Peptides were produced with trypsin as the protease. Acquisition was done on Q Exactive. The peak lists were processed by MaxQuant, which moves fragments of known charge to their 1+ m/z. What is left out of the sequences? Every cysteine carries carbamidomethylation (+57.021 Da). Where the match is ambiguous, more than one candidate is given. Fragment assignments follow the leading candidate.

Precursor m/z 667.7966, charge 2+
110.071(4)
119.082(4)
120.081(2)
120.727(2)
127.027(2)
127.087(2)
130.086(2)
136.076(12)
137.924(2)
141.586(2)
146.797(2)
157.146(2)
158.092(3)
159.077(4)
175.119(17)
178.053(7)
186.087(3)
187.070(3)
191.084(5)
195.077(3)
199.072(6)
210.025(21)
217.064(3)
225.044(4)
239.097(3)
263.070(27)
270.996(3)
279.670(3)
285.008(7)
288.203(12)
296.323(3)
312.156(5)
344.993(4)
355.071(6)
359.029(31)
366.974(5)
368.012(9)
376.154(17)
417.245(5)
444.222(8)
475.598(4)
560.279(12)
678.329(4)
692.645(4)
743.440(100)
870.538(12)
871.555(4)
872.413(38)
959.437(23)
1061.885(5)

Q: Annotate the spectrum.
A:
- y7, 872.41
- b2, 263.07
- y8, 959.44
- y1, 175.12
- b3, 376.15
- y2, 288.20
- b2-CH4SO, 199.07
- b3-CH4SO, 312.16
- y3, 417.25
- y1-NH3, 158.09

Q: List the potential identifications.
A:
  M(ox)DLSPNEDELR, high

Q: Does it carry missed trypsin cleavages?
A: Count: 0.